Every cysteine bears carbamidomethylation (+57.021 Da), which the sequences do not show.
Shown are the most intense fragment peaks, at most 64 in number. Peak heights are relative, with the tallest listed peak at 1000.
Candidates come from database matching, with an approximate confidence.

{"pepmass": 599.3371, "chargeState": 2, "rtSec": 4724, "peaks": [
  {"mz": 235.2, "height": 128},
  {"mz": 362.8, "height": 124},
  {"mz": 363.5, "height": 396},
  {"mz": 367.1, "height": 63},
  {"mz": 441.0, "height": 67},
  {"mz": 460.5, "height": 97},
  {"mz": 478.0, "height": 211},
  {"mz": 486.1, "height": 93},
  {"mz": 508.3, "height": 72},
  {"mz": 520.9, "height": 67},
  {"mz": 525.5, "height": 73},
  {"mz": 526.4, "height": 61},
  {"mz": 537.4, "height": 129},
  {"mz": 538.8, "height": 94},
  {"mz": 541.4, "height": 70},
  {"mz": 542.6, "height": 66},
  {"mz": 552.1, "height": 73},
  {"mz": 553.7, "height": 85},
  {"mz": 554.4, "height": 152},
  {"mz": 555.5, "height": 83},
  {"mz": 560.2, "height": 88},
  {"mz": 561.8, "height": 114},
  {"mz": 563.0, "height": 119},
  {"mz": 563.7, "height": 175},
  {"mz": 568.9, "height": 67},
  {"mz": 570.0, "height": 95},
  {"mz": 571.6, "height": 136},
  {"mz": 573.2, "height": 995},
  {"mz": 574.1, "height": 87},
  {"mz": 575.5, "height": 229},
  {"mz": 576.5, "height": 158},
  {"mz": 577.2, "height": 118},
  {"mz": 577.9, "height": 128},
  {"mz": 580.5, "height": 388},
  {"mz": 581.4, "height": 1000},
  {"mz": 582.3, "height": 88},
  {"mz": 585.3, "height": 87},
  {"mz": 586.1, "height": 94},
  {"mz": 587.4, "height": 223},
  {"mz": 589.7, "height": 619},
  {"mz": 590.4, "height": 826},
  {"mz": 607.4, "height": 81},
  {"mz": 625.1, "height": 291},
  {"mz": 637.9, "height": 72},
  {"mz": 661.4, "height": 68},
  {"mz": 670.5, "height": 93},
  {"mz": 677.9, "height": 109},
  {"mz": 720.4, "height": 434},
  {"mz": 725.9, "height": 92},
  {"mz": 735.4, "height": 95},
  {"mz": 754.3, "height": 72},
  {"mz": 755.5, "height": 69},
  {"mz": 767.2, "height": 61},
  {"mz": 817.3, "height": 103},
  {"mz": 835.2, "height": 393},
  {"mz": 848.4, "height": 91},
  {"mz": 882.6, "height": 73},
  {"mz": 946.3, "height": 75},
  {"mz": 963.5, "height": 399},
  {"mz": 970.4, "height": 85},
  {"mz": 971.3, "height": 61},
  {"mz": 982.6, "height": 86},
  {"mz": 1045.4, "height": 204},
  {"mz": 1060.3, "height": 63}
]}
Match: FSDQFPLPLK[Label:13C(6)]
Est. probability: 0.99
Competing matches: none
PTMs: a heavy SILAC label on K10 | Monoisotopic mass: 1196.6537 Da | Precursor error: +5.0 ppm | Bond coverage: 6 of 9 | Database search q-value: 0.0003 | From protein: Transportin-1 (Tnpo1, Q8BFY9) | Species: Mus musculus | Precursor neutral mass: 1196.660 Da
Assigned peaks: {"363.5": "y3", "573.2": "y5", "720.4": "y6", "848.4": "y7", "963.5": "y8", "235.2": "b2", "478.0": "b4", "625.1": "b5", "835.2": "b7", "1045.4": "b9", "946.3": "y8-NH3", "817.3": "b7-H2O", "590.4": "precursor-H2O^2+", "574.1": "y5 13C"}

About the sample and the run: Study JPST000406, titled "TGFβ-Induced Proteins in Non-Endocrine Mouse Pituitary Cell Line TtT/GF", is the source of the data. Derived from Mus musculus. Sample conditions: strain: TtT/GF; material: cultured cells; silac mix: vehicle (light) and SB431542 TGFβ receptor I inhibitor (heavy); fraction: fraction 11. Digested with trypsin. The experiment used LTQ Orbitrap as its mass spectrometer. Fragment m/z values are accurate only to about 0.5.